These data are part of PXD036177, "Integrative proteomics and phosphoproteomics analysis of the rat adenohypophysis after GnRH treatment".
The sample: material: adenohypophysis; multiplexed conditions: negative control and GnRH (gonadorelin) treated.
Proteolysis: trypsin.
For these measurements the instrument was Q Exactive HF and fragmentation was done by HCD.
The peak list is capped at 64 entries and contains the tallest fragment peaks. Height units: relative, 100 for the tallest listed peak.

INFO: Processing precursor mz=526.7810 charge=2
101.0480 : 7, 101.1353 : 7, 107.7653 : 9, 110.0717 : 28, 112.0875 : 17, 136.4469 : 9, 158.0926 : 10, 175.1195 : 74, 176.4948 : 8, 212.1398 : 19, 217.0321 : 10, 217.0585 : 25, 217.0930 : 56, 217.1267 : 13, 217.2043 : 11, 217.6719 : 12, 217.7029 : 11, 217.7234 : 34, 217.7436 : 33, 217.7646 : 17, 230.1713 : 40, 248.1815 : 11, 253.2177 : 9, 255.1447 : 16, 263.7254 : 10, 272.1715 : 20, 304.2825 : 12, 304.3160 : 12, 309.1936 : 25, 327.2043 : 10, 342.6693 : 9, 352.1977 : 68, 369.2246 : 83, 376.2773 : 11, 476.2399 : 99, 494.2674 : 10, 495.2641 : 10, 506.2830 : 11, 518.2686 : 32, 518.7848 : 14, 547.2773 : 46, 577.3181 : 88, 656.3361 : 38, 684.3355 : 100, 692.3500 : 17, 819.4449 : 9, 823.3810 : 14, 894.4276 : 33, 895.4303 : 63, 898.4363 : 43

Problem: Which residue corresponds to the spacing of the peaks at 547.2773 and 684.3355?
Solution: The match is histidine (H): gap 137.0582, residue mass 137.0589.

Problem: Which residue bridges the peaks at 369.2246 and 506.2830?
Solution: Peak-to-peak difference 137.0584; matches histidine (H), residue mass 137.0589.

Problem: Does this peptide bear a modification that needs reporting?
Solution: Yes, the peptide is modified: a TMT 6/10/11-plex tag on the N-terminus.

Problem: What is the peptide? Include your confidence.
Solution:
1. (tmt)-MDAHPPR | 99%

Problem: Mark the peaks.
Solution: {"y1": 175.1195, "y2": 272.1715, "y3": 369.2246, "y4": 506.2830, "y5": 577.3181, "y6": 692.3500, "b2": 476.2399, "b3": 547.2773, "b4": 684.3355, "b4++": 342.6693, "y1-NH3": 158.0926, "y2-NH3": 255.1447, "y3-NH3": 352.1977, "a4": 656.3361, "precursor-NH3++": 518.2686, "imm(H)": 110.0717, "imm(R-NH3)": 112.0875, "intact tag": 230.1713}

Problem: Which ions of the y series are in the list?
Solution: y1, y2, y3, y4, y5 and y6.

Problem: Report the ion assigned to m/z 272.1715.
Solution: mz=272.1715; ion=y2; description=the last 2 residues (PR), charge 1+